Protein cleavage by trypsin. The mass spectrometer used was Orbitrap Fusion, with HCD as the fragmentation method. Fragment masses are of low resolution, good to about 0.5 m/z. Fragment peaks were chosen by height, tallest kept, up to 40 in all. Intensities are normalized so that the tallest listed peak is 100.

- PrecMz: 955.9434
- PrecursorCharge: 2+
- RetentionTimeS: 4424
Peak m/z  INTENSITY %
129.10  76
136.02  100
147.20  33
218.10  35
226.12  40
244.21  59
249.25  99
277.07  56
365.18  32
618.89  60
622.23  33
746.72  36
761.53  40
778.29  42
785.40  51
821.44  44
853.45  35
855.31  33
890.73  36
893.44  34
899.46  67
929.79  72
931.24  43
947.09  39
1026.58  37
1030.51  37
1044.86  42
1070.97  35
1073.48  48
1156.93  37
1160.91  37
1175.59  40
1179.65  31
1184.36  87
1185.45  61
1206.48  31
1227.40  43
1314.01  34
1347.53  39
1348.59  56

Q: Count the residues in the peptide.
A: The peptide is 16 residues long.

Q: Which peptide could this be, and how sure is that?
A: IYADTYGDINYQEFAK (0.99)

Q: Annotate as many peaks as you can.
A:
147.20 y1+
218.10 y2+
365.18 y3+
622.23 y5+
785.40 y6+
1184.36 y10+
1347.53 y11+
277.07 b2+
129.10 y1-H2O+
249.25 a2+
899.46 y7+ or b8+
947.09 prec-H2O++
136.02 Y immonium
1185.45 y10+ isotope

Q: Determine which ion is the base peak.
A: The signal at m/z 136.02 corresponds to Y immonium, namely the immonium ion of tyrosine.

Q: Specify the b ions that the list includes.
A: b2.

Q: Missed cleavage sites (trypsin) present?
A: No site was missed.

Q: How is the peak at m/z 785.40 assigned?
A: The peak at m/z 785.40 is the ion y6+, which here means the last 6 residues (YQEFAK), charge 1+.